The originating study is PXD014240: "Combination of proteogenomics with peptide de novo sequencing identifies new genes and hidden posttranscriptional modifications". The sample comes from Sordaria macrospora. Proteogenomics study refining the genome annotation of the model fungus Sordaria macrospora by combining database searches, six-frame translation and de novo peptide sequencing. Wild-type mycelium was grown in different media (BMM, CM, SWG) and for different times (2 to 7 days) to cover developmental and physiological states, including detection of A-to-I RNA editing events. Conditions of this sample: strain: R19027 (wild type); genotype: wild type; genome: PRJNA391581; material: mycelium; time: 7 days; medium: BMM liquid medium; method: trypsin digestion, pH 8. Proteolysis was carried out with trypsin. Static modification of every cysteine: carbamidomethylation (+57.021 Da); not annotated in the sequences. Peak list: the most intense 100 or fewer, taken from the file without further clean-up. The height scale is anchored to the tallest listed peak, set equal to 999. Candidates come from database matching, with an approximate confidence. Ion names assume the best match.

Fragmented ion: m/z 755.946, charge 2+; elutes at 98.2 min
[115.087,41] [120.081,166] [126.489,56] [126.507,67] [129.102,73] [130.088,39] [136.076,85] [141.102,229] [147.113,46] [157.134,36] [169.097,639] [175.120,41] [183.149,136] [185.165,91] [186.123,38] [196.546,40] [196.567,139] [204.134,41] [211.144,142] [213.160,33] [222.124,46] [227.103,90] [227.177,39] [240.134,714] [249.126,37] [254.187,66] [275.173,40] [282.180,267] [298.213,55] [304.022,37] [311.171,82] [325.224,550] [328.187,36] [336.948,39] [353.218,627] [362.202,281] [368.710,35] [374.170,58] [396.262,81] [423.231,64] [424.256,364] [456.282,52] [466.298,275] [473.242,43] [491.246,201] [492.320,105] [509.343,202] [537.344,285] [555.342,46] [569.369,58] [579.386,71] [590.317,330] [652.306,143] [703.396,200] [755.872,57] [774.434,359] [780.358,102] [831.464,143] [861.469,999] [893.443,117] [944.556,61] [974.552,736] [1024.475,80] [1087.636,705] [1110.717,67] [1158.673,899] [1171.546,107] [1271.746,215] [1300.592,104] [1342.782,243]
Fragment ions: 147.113 y1; 204.134 y2; 275.173 y3; 362.202 y4; 491.246 y5; 590.317 y6; 703.396 y7; 774.434 y8; 861.469 y9; 974.552 y10; 1087.636 y11; 1158.673 y12; 1271.746 y13; 1342.782 y14; 169.097 b2; 240.134 b3; 353.218 b4; 424.256 b5; 537.344 b6; 129.102 y1-H2O; 130.088 y1-NH3; 186.123 y2-H2O; 222.124 b3-H2O; 141.102 a2; 325.224 a4; 396.262 a5; 509.343 a6; 185.165 internal LV-CO; 213.160 internal LV; 227.177 internal LL; 282.180 internal PAI; 298.213 internal IAL; 579.386 internal PAIALL
Peptide call: APAIALLSALVESAGK
Confidence: very high, 99%
Elemental formula: C68H119N17O21
Calculated mass: 1509.8766 Da
Share of listed intensity explained: 76%
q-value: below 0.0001
Organism: Sordaria macrospora
Residues the ladder does not order: A1-P2